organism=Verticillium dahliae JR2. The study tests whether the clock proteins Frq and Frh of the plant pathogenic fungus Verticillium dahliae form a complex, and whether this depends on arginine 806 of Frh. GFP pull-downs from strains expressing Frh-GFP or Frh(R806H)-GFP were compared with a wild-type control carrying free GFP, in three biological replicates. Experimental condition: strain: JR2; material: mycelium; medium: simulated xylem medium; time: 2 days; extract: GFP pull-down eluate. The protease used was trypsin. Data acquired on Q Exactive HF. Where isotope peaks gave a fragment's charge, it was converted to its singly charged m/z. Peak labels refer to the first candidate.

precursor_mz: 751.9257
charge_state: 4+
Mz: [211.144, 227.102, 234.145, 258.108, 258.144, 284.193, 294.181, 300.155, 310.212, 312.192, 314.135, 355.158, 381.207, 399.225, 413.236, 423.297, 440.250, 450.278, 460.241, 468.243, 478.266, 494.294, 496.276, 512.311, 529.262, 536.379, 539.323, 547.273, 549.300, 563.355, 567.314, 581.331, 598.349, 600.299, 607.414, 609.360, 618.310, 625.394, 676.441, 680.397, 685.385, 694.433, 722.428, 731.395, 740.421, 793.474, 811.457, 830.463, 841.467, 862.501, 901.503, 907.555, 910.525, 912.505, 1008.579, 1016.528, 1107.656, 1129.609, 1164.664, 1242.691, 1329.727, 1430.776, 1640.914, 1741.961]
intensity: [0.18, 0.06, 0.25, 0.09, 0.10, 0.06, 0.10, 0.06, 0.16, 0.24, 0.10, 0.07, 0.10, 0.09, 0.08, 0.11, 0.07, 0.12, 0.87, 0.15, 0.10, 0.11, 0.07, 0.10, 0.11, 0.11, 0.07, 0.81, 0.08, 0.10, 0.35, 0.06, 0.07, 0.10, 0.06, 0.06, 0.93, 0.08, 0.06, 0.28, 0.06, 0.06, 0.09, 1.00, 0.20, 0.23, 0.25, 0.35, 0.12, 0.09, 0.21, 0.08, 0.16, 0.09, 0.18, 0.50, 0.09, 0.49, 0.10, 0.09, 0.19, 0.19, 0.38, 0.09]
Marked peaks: 234.15 (y(2) +SK), 460.24 (y(4) +PE), 547.27 (y(5) +S), 618.31 (y(6) +A), 731.40 (y(7) +L), 830.46 (y(8) +V), 901.50 (y(9) +A), 1016.53 (y(10) +D), 1129.61 (y(11) +L), 1242.69 (y(12) +I), 1329.73 (y(13) +S), 1430.78 (y(14) +T), 1640.91 (y(16) +PL), 1741.96 (y(17) +T), 258.11 (b(3) +ADA), 355.16 (b(4) +P), 468.24 (b(5) +L), 567.31 (b(6) +V), 680.40 (b(7) +L), 1008.58 (b(11)), 1164.66 (b(13) +VG), 529.26 (y(5)-18), 600.30 (y(6)-18), 912.51 (y(18)-17^2), 549.30 (b(6)-18), 862.50 (b(9)-18), 440.25 (a(5)), 539.32 (a(6)), 211.14 (int PL), 227.10 (int PE), 258.14 (int GVT), 294.18 (int TPL-18), 300.16 (int LDA), 310.21 (int PLV), 312.19 (int TPL), 314.14 (int SPE), 399.23 (int PLTS), 423.30 (int PLVL), 512.31 (int PLTSI), 536.38 (int PLVLL), 625.39 (int PLTSIL)
Best candidate: ADAPLVLLSAGVGVTPLTSILDAVLASPESK
How sure: confident
PTMs: none
Formula: C135H230N32O44
Precursor error: -0.2 ppm
Matched intensity: 80%
Precursor neutral mass: 3003.674 Da